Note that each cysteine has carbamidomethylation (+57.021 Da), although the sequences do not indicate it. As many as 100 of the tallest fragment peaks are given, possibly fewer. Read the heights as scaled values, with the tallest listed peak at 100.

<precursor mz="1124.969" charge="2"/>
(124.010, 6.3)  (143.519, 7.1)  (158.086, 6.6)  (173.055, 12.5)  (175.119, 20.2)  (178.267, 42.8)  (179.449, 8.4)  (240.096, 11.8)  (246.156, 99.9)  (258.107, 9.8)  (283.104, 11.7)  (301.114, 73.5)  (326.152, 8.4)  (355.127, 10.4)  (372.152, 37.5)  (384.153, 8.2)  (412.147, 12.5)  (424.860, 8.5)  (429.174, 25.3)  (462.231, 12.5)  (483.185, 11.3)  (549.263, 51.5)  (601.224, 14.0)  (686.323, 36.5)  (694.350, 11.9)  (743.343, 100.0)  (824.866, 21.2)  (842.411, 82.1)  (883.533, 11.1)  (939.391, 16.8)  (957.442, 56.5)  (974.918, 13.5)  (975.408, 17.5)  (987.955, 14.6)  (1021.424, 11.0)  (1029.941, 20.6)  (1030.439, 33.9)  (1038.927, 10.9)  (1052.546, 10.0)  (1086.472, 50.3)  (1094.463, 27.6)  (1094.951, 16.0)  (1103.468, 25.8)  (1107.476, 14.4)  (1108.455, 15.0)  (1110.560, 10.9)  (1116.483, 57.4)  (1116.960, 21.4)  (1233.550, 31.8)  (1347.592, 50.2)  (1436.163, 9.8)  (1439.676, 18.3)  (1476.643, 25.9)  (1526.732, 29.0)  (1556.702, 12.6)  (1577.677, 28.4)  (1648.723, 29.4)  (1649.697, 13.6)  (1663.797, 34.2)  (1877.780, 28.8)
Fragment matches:
m/z 743.343: y7
m/z 246.156: y2
m/z 842.411: y8
m/z 301.114: b2
m/z 957.442: y9
m/z 549.263: y5
m/z 1086.472: y10
m/z 1347.592: y12
m/z 372.152: b3
m/z 686.323: y6
m/z 1030.439: y20-NH3^2
m/z 1233.550: y11
m/z 1648.723: y15
m/z 1877.780: y18
m/z 1577.677: y14
m/z 1476.643: y13
m/z 429.174: b4
m/z 824.866: y15^2
m/z 1029.941: y20-H2O^2
m/z 175.119: y1
m/z 939.391: y18^2
m/z 601.224: b6
m/z 974.918: y19^2
m/z 462.231: y4
m/z 173.055: b1
m/z 412.147: b4-NH3
m/z 283.104: b2-H2O
m/z 355.127: b3-NH3
Plausible peptides:
* [Carbamyl]-EQAGGDATENFEDVGHSTDAR | 90%
Mods: carbamylation on the N-terminus; Chemical formula: C89H133N29O40; Monoisotopic mass: 2247.9265 Da; Share of listed intensity explained: 66%; Species: Mus musculus; Precursor neutral mass: 2247.923 Da

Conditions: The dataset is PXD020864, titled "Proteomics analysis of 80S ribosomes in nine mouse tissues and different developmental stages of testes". Sample species: Mus musculus. Protease: trypsin. Acquisition details: instrument Orbitrap Fusion Lumos, fragmentation HCD.